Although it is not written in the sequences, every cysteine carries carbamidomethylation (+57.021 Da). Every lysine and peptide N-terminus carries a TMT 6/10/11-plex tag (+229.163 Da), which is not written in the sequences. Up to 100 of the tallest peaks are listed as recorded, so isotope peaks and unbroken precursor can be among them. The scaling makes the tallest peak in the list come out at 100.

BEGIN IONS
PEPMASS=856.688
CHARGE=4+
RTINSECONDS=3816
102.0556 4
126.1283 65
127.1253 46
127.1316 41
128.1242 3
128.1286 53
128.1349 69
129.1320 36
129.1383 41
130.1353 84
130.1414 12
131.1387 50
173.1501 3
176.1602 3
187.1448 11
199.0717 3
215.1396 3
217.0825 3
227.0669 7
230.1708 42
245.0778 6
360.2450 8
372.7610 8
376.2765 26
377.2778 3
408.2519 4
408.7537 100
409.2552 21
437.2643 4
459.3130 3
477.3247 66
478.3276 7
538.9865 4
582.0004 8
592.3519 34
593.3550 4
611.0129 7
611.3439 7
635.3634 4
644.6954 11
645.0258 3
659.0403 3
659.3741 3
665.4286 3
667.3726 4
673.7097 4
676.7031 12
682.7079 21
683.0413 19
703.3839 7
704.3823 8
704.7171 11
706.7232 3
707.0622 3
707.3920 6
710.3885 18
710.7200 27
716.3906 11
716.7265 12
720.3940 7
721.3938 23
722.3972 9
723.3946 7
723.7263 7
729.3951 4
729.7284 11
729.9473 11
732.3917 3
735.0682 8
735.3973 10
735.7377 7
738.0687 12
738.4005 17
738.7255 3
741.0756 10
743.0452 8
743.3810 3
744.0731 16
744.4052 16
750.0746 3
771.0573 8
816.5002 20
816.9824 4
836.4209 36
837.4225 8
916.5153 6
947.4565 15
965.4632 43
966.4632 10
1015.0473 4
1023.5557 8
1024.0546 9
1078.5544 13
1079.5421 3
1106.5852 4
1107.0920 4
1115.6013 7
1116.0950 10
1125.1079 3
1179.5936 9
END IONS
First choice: KNDGVKESSES[Phospho]TNTTIEDEDTK
How sure: 55%
Could also be: KNDGVKESSEST[Phospho]NTTIEDEDTK [30%]; KNDGVKESS[Phospho]ESTNTTIEDEDTK [5%]
Localization is not certain.
Protein: Calcium/calmodulin-dependent protein kinase type II subunit alpha (Camk2a, P11798)
Peaks accounted for for the leading candidate: 376.2765 = y1, 477.3247 = y2, 592.3519 = y3, 721.3938 = y4, 836.4209 = y5, 965.4632 = y6, 1078.5544 = y7, 1179.5936 = y8, 816.5002 = b3, 408.7537 = b3++, 437.2643 = b4++, 665.4286 = b6++, 729.9473 = b7++, 816.9824 = b9++, 459.3130 = y2-H2O, 703.3839 = y4-H2O, 947.4565 = y6-H2O, 1023.5557 = b13-H3PO4++, 187.1448 = TI-CO internal, 199.0717 = ES-H2O internal, 215.1396 = TI internal, 217.0825 = ES internal, 227.0669 = ED-H2O internal, 245.0778 = ED internal, 102.0556 = imm(E), 230.1708 = whole tag, 126.1283 = tag reporter, 127.1253 = tag reporter, 127.1316 = tag reporter, 128.1242 = tag reporter, 128.1286 = tag reporter, 128.1349 = tag reporter, 129.1320 = tag reporter, 129.1383 = tag reporter, 130.1353 = tag reporter, 130.1414 = tag reporter, 131.1387 = tag reporter, 377.2778 = y1 isotope, 409.2552 = b3++ isotope, 478.3276 = y2 isotope, 593.3550 = y3 isotope, 722.3972 = y4 isotope, 723.3946 = y4 2nd isotope, 837.4225 = y5 isotope, 966.4632 = y6 isotope, 1024.0546 = b13-H3PO4++ isotope

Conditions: Sample: Mus musculus. Urea lysis, trypsin digestion, TMT 6/10-plex labelling, pTyr IP plus IMAC, pSer/pThr motif IP, high-pH fractionation, Fe-NTA; nanoLC-MS/MS on Q Exactive Plus/HF-X Orbitrap, HCD. Experimental condition: method: TMT labelled, phosphopeptide enrichment, LC-MS/MS. The protease used was trypsin. Peptides were fragmented with HCD.